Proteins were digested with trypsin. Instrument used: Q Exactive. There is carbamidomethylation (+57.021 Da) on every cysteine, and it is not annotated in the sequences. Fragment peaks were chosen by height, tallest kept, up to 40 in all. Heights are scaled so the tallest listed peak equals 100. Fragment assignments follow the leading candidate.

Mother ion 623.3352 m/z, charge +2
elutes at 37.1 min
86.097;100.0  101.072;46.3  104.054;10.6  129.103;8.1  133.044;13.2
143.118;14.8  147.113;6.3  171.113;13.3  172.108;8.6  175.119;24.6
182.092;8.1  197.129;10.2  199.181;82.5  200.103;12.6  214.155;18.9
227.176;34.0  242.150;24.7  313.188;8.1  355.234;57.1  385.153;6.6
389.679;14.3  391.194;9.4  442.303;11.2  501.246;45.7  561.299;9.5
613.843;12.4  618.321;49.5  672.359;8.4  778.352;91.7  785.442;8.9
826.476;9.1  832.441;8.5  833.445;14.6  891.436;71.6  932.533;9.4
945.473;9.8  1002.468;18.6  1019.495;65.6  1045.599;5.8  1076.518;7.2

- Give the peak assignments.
  175.119 y(1) +R | 391.194 y(3) +TD | 561.299 y(5) +GL | 618.321 y(6) +G | 778.352 y(7) +C | 389.679 y(7)^2 | 891.436 y(8) +I | 1019.495 y(9) +Q | 227.176 b(2) +II | 355.234 b(3) +Q | 1002.468 y(9)-NH3 | 501.246 y(9)-H2O^2 | 199.181 a(2) | 143.118 int GL-CO | 171.113 int GL | 214.155 int IQ-CO | 242.150 int IQ | 86.097 imm(L/I) | 101.072 imm(Q) | 133.044 imm(C(cam))

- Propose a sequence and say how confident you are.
  1) IIQICGGLTDR [99%]

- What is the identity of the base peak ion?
  Identity of m/z 86.097: imm(L/I) - the immonium ion of leucine or isoleucine.

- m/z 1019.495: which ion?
  The identity of the m/z 1019.495 peak is y(9): the last 9 residues (QICGGLTDR), charge 1+.